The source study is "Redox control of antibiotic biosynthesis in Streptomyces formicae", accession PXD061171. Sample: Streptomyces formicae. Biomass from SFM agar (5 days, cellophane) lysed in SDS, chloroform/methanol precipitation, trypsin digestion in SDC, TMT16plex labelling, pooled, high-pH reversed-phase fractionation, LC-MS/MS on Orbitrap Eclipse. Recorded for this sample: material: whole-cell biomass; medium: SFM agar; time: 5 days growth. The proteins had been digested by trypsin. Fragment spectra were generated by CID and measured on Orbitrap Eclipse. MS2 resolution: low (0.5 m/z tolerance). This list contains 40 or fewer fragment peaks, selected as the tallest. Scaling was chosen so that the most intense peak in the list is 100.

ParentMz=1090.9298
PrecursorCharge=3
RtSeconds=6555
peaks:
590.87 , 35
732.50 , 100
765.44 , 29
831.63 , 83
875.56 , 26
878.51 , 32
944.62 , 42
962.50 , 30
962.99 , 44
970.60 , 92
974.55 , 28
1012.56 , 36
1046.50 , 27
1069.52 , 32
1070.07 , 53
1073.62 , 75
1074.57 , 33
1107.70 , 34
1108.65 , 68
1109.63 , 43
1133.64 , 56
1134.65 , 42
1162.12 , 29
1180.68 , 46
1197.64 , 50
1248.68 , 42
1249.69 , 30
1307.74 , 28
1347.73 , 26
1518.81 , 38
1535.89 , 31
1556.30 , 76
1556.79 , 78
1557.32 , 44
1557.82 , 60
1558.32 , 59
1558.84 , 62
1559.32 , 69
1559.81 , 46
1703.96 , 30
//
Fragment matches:
  765.44 y6
  878.51 y7
  1133.64 y10
  1248.68 y11
  1347.73 y12
  1046.50 y21++
  1180.68 b5
  590.87 b5++
  962.99 b14++
  1012.56 b15++
  1070.07 b16++
  1162.12 b18++
  1197.64 b19++
  1134.65 y10 13C
  1249.69 y11 13C
Sequence: [TMTpro]-EAWGK[TMTpro]PGAYGGAGLVDALALVEQFSR (highly likely)
Modified residues: a TMTpro tag on the N-terminus and a TMTpro tag on K5; Formula: C137[13C]14H234N34[15N]4O42; Calculated mass: 3269.7694 Da; Error: -0.6 ppm; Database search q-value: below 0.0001; Protein: Mycothiol-dependent maleylpyruvate isomerase metal-binding domain-containing protein (KY5_3651c, A0A291QAF0); Organism: Streptomyces formicae; Order not fixed by the main ion series: E1-K5, P6-L14, A17-L18, V21-R26